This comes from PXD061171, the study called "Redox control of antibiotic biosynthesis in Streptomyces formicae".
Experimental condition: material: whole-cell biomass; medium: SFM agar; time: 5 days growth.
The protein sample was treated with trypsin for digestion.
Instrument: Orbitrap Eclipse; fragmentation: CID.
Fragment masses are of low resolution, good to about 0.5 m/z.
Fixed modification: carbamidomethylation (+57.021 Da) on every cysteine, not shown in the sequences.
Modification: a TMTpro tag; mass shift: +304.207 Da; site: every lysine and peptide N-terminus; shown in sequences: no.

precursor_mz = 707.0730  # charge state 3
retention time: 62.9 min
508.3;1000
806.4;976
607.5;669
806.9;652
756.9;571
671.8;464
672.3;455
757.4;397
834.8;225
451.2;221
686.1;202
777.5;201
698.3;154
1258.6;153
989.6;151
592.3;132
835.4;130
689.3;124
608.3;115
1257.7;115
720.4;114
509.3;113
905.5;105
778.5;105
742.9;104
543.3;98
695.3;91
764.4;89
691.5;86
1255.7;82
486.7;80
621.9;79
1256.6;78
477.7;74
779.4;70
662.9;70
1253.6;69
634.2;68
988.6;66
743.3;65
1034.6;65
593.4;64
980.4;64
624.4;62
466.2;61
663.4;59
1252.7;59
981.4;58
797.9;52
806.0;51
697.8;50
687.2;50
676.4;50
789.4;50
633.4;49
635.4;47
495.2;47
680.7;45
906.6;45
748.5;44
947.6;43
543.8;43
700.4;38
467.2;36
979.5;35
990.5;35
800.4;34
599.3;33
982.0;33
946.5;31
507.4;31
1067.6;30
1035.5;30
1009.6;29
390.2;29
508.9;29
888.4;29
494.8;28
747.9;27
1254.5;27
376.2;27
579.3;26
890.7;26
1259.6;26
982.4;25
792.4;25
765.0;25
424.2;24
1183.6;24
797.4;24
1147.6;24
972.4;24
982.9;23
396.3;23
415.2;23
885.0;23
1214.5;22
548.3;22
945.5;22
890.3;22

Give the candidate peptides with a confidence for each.
TADAHTALEQGLVGK 99%

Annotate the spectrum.
508.3 is y2, 806.4 is b13(2+), 607.5 is y3, 756.9 is b12(2+), 671.8 is b10(2+), 834.8 is b14(2+), 451.2 is y1 or b6(2+), 777.5 is y5, 592.3 is b3, 720.4 is y4, 905.5 is y6, 778.5 is y5 M+1, 543.3 is b8(2+), 764.4 is y12(2+), 691.5 is b11-18(2+), 1034.6 is y7, 593.4 is b3 M+1, 906.6 is y6 M+1, 800.4 is b5, 1035.5 is y7 M+1, 1147.6 is y8, 1214.5 is b9

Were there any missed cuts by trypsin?
Zero.

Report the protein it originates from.
Bifunctional protein: zinc-containing alcohol dehydrogenase, quinone oxidoreductase (NADPH:quinone reductase), Similar to arginate lyase (KY5_7318, A0A291QLE4), residues 317 to 331.

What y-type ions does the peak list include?
y2, y3, y4, y5, y6, y7, y8 and y12.

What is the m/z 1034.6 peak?
Ion: y7. m/z: 1034.6. Corresponds to the last 7 residues (EQGLVGK), charge 1+.